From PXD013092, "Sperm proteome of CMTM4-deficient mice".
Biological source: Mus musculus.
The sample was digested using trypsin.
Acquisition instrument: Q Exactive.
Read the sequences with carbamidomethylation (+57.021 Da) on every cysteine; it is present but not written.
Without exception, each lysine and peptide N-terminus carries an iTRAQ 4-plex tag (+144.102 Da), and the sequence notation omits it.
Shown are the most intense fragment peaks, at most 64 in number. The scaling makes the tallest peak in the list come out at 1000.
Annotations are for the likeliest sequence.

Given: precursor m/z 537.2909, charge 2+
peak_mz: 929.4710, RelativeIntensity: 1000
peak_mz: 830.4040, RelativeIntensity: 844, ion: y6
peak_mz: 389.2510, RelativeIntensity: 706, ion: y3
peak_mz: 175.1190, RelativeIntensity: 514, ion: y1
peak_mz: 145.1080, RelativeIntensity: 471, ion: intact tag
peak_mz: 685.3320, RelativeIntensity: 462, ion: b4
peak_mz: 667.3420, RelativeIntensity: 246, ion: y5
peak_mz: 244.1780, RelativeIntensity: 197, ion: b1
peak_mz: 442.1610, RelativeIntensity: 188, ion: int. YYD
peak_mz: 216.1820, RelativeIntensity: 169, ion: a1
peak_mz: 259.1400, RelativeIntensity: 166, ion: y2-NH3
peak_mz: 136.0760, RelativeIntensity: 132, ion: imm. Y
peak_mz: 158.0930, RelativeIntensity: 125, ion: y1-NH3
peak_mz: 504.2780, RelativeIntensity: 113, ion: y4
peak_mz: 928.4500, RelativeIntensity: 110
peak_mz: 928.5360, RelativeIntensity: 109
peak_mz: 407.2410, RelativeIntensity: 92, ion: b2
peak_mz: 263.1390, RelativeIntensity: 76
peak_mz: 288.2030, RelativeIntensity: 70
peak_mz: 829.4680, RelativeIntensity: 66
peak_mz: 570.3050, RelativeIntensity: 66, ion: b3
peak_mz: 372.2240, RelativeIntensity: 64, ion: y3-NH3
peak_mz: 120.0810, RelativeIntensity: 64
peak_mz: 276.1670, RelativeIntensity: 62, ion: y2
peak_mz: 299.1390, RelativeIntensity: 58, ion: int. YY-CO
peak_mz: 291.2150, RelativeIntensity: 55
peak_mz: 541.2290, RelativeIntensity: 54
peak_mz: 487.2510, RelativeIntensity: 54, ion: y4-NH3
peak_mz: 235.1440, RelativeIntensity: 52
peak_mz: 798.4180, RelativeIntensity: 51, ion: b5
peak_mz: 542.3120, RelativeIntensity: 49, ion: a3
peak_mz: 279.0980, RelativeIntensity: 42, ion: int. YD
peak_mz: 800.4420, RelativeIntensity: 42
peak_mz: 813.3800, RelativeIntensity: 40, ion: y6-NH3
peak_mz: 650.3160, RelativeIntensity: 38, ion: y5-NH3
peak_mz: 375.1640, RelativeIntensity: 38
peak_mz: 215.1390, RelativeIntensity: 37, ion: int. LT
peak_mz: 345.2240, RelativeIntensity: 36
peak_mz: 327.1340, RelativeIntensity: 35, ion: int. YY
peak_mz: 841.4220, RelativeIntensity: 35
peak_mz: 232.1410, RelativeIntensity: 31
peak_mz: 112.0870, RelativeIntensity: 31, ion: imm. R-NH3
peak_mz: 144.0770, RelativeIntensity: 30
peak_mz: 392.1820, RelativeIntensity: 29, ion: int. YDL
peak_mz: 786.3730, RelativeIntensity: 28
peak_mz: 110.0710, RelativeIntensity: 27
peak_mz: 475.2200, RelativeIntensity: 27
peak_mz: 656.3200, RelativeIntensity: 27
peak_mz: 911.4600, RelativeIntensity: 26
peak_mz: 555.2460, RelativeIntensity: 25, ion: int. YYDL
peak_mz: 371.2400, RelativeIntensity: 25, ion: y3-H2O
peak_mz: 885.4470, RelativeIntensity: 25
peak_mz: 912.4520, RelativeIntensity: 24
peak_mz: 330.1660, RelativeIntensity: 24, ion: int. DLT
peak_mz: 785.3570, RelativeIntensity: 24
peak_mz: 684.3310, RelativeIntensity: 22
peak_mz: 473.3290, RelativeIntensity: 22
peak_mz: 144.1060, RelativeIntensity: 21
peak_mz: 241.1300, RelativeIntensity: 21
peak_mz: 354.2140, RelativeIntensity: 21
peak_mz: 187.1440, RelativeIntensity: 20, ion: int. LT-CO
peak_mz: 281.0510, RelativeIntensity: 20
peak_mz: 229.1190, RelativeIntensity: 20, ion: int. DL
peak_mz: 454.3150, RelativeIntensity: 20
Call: VYYDLTR [99%]
Chemical formula: C47[13C]3H76N11[15N]O14
Theoretical neutral mass: 1072.5675 Da
Protein's organism: Mus musculus
Order not fixed by the main ion series: none